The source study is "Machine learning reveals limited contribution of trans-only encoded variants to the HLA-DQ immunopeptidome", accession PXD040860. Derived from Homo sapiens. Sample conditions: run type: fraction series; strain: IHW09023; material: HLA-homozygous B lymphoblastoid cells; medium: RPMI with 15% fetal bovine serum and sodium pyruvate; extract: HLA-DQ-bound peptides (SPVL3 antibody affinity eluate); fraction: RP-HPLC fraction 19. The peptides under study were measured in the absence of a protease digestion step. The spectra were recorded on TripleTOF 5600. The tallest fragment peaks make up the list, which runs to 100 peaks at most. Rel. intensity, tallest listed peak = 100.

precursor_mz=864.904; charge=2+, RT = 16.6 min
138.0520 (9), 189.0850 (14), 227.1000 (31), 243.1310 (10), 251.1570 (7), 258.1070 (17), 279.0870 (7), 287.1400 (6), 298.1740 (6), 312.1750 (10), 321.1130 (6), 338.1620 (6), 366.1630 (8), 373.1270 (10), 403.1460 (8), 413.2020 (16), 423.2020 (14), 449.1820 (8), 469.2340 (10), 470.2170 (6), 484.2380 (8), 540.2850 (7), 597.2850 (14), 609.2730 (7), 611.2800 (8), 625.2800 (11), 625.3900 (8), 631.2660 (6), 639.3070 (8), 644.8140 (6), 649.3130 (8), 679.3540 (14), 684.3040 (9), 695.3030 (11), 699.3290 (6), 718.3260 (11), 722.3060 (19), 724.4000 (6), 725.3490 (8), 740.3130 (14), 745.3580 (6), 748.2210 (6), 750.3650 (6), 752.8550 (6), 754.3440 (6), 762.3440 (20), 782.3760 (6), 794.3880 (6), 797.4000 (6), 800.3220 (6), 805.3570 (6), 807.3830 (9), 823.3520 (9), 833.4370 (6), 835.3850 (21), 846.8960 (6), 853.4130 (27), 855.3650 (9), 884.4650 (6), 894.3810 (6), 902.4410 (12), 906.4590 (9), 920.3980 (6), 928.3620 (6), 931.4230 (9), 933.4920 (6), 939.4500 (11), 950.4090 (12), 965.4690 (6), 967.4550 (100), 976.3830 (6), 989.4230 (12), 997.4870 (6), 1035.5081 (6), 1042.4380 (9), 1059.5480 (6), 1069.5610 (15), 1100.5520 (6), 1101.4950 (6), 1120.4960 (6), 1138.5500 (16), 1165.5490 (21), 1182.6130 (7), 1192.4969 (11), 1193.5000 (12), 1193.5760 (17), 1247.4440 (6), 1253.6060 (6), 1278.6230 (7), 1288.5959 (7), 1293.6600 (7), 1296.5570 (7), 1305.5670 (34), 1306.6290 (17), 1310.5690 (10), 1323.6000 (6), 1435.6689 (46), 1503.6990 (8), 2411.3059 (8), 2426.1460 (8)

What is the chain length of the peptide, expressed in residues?
Its length is 16 residues.

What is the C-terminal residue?
It is threonine (T).

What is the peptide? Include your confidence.
TGEDIHSLNPELESST
Confidence: very strong, 99%

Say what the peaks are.
762.3440 (y7); 403.1460 (b4); 740.3130 (b7); 853.4130 (b8); 967.4550 (b9); 484.2380 (b9 2+); 1193.5760 (b11); 597.2850 (b11 2+); 1306.6290 (b12); 1435.6689 (b13); 718.3260 (b13 2+); 805.3570 (b15 2+); 189.0850 (y2-H2O); 722.3060 (b7-H2O); 835.3850 (b8-H2O); 950.4090 (b9-NH3); 1288.5959 (b12-H2O); 644.8140 (b12-H2O 2+); 752.8550 (b14-H2O 2+); 939.4500 (a9); 1165.5490 (a11); 1278.6230 (a12); 469.2340 (internal PELE)

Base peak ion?
Peak at m/z 967.4550, assigned b9: the first 9 residues (TGEDIHSLN), charge 1+.

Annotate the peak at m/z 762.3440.
mz=762.3440; ion=y7; description=the last 7 residues (PELESST), charge 1+